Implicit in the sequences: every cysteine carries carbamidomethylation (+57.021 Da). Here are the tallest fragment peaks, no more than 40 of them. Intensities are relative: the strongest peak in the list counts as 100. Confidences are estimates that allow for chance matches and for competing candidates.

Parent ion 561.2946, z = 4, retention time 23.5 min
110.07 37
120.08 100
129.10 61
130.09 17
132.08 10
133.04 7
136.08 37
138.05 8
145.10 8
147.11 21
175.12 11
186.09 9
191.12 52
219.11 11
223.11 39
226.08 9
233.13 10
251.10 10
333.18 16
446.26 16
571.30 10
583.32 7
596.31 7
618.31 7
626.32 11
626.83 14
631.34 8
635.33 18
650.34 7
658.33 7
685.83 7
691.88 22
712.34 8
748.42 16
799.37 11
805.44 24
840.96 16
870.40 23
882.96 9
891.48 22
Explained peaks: y1 +K = 147.11, y3 +GE = 333.18, y4 +I = 446.26, y5 +H = 583.32, y9(2+) = 571.30, y10(2+) +Q = 635.33, y11(2+) +I = 691.88, y12(2+) +L = 748.42, y13(2+) +N = 805.44, y14(2+) +A = 840.96, y15(2+) +T = 891.48, b2 +AF = 219.11, y1-18 = 129.10, y1-17 = 130.09, y10-18(2+) = 626.32, y15-17(2+) = 882.96, a2 = 191.12, int AN = 186.09, immonium H = 110.07, immonium F = 120.08, y10-18(2+) isotope = 626.83
Suggested sequence: AFNQTANLIQHQRHHIGEK (0.99)
Mods: none
Chemical formula: C97H152N34O28
Theoretical neutral mass: 2241.1515 Da
Precursor mass error: -1.0 ppm
Backbone bonds with an ion: 12 of 18
Precursor neutral mass: 2241.149 Da
Order not fixed by the main ion series: A1-F2, N3-Q4, H11-H14, G17-E18

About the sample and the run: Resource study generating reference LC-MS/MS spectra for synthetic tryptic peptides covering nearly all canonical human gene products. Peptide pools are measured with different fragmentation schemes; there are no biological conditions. Recorded for this sample: run type: standard. These are HCD spectra. The peptides are synthetic standards.